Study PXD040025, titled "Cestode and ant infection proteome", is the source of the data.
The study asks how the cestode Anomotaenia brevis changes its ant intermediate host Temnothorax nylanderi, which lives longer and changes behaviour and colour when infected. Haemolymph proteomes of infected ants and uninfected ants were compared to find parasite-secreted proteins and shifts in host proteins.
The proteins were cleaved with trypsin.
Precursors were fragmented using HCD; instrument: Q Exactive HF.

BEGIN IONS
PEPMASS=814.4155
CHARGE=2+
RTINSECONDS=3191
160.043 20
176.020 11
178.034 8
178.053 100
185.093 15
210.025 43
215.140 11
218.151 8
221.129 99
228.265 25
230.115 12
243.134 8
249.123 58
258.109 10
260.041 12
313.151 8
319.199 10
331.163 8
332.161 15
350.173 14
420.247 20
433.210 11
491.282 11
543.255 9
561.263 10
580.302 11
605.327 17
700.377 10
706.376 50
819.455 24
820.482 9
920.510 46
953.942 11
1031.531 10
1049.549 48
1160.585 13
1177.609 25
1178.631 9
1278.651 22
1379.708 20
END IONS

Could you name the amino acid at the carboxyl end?
Lysine, i.e. K.

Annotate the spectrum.
ion	m/z
y2 +AK	218.151
y3 +T	319.199
y4 +T	420.247
y5 +A	491.282
y6 +N	605.327
y7 +T	706.376
y8 +I	819.455
y9 +T	920.510
y10 +E	1049.549
y11 +Q	1177.609
y12 +T	1278.651
y13 +T	1379.708
b2 +TF	249.123
b3 +T	350.173
y10-H2O	1031.531
y11-NH3	1160.585
y11-H2O²⁺	580.302
b3-H2O	332.161
b4-H2O	433.210
b5-H2O	561.263
a2	221.129
internal-TI	215.140
internal-TQ	230.115
internal-QE	258.109
internal-TTQ-H2O	313.151
internal-TTQ	331.163

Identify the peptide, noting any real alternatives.
TFTTQETITNATTAK
Est. probability: 0.99

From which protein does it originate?
Glucose-6-phosphate isomerase (LOC112453338, A0A6J1PKE6, Temnothorax curvispinosus), residues 215 to 229 (shared; other genes: 1).